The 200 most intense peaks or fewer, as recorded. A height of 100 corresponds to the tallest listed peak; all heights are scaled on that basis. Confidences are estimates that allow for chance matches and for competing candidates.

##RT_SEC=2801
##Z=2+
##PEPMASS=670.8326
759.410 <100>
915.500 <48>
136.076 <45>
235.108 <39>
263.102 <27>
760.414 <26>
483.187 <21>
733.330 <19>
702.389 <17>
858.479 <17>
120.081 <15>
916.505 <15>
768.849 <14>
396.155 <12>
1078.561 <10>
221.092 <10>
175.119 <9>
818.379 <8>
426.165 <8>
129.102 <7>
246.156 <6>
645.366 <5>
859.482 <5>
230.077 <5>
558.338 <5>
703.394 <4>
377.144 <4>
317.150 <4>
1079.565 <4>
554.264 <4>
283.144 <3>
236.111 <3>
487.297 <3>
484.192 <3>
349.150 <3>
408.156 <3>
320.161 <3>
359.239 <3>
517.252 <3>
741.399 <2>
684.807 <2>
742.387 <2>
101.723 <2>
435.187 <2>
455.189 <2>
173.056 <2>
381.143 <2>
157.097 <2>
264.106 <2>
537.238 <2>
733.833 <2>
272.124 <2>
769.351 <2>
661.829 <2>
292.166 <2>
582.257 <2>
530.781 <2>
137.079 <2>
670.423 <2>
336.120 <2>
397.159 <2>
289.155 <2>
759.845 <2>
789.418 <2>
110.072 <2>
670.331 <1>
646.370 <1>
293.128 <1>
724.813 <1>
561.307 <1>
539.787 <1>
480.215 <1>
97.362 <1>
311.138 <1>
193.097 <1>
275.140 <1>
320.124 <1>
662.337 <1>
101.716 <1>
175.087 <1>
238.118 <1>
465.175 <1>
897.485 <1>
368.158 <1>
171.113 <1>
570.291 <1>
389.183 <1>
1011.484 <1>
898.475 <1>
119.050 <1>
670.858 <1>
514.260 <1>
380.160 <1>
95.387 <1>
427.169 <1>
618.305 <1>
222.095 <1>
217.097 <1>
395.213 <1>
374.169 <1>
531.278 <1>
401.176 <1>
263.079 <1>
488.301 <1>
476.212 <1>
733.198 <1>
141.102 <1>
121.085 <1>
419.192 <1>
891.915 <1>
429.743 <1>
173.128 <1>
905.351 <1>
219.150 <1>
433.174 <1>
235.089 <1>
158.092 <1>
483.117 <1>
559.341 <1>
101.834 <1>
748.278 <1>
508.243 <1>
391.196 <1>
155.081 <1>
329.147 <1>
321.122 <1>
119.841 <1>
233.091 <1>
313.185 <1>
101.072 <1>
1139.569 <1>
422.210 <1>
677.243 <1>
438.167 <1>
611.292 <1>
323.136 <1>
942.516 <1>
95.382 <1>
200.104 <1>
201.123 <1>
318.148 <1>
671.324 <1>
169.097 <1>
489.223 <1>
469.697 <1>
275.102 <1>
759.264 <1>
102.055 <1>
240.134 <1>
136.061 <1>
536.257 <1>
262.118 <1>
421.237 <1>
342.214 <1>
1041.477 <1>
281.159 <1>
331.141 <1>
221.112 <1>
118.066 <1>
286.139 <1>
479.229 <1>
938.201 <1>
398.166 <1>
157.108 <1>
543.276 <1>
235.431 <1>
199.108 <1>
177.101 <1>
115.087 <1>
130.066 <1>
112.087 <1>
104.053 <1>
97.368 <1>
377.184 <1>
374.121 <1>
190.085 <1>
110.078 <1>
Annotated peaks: [(175.119, "y1"), (246.156, "y2"), (359.239, "y3"), (487.297, "y4"), (558.338, "y5"), (645.366, "y6"), (702.389, "y7"), (759.410, "y8"), (858.479, "y9"), (429.743, "y9^2"), (915.500, "y10"), (1078.561, "y11"), (539.787, "y11^2"), (263.102, "b2"), (426.165, "b3"), (483.187, "b4"), (582.257, "b5"), (157.108, "y1-18"), (158.092, "y1-17"), (342.214, "y3-17"), (741.399, "y8-18"), (742.387, "y8-17"), (897.485, "y10-18"), (898.475, "y10-17"), (530.781, "y11-18^2"), (408.156, "b3-18"), (465.175, "b4-18"), (235.108, "a2"), (455.189, "a4"), (554.264, "a5"), (661.829, "prec-18^2"), (129.102, "internal-GV-28"), (157.097, "internal-GV"), (193.097, "internal-YG-28"), (200.104, "internal-AQ"), (221.092, "internal-YG"), (283.144, "internal-FY-28"), (311.138, "internal-FY"), (313.185, "internal-AQI"), (320.161, "internal-YGV"), (368.158, "internal-FYG"), (377.184, "internal-YGVG"), (101.072, "imm. Q"), (112.087, "imm. R-17"), (120.081, "imm. F"), (136.076, "imm. Y"), (121.085, "imm. F isotope"), (137.079, "imm. Y isotope"), (222.095, "internal-YG isotope"), (236.111, "a2 isotope"), (264.106, "b2 isotope"), (427.169, "b3 isotope"), (484.192, "b4 isotope"), (488.301, "y4 isotope"), (531.278, "y11-18^2 isotope"), (559.341, "y5 isotope"), (646.370, "y6 isotope"), (662.337, "prec-18^2 isotope"), (703.394, "y7 isotope"), (760.414, "y8 isotope"), (859.482, "y9 isotope"), (916.505, "y10 isotope"), (1079.565, "y11 isotope")]
Top candidate: DFYGVGGSAQIAR (almost certain, 99%)
Calculated monoisotopic mass: 1339.6521 Da
Explained intensity: 76%
Backbone bonds with an ion: 11 of 12
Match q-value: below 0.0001
From protein: Transcriptional regulator, RpiR family (Pden_0250, A1AYM0)
Residues whose order the peaks leave open: D1-F2

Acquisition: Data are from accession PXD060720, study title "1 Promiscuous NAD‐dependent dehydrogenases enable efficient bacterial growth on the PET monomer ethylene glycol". Sampled organism(s): Paracoccus denitrificans SD1. The sample: material: cells. For digestion, trypsin was used. Fragment spectra were generated by HCD and measured on Orbitrap Exploris 480.